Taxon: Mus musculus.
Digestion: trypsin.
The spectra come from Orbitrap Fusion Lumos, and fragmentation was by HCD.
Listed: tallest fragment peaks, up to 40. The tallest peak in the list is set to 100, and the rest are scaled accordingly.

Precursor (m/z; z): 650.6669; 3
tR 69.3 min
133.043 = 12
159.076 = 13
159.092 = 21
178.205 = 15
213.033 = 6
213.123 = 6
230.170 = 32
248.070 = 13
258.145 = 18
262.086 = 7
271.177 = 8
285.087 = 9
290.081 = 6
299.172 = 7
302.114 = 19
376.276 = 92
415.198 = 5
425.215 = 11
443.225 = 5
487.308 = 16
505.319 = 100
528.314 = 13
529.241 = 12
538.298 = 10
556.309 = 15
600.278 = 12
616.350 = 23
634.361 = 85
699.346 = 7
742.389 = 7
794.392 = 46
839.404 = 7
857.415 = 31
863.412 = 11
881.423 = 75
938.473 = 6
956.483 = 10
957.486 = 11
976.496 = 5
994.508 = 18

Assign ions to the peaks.
imm. C(cam): 133.043
b2: 159.076
imm. W: 159.092
whole tag: 230.170
SC(cam) internal: 248.070
b3: 258.145
C(cam)E-CO internal: 262.086
C(cam)E internal: 290.081
AGGL internal: 299.172
WD internal: 302.114
y1: 376.276
LWD internal: 415.198
b6-H2O: 425.215
b6: 443.225
y2-H2O: 487.308
y2: 505.319
a7: 528.314
b7-H2O: 538.298
b7: 556.309
y3-H2O: 616.350
y3: 634.361
b8: 742.389
y4: 794.392
b9-H2O: 839.404
b9: 857.415
y5-H2O: 863.412
y5: 881.423
b10-H2O: 938.473
b10: 956.483
b10+i: 957.486
y6-H2O: 976.496
y6: 994.508

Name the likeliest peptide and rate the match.
TGVAGGLWDVLSC(cam)EEK(tmt) (0.99)

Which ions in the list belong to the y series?
y1, y2, y3, y4, y5 and y6.

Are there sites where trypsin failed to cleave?
There are none.